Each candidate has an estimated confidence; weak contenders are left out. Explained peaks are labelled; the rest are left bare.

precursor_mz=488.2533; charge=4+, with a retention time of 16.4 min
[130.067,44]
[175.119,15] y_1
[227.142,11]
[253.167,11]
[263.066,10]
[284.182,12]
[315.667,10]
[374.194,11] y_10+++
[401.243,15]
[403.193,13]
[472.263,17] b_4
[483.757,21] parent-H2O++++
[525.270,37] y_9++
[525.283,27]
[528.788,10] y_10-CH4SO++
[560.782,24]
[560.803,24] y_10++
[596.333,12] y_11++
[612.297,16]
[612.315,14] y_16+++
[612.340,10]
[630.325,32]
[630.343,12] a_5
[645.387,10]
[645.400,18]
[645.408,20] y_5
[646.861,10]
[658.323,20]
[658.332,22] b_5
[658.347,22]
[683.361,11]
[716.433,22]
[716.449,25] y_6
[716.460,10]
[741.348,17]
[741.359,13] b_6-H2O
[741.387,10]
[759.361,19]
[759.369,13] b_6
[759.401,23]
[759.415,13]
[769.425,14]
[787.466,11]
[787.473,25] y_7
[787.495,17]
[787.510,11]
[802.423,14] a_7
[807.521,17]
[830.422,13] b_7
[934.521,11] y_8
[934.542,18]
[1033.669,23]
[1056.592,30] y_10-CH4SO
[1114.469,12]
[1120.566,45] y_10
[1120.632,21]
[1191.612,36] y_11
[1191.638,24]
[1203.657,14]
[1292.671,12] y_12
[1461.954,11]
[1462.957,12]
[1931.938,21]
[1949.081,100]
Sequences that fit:
1. DLRSWTAADM(ox)AAQITKR (0.99)
Chemical formula: C82H136N26O27S; Precursor error: +2.7 ppm; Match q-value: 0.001; Observed mass: 1948.984 Da; Order not shown by the fragments: L2-S4, Q13-K16

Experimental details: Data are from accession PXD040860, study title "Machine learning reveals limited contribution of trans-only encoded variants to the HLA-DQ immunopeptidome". Source species: Homo sapiens. Recorded for this sample: run type: fraction series; strain: IHW09023; material: HLA-homozygous B lymphoblastoid cells; medium: RPMI with 15% fetal bovine serum and sodium pyruvate; extract: HLA-DQ-bound peptides (SPVL3 antibody affinity eluate); fraction: RP-HPLC fraction 22. No digest: the peptides were measured without adding a protease. Mass spectrometer: TripleTOF 5600.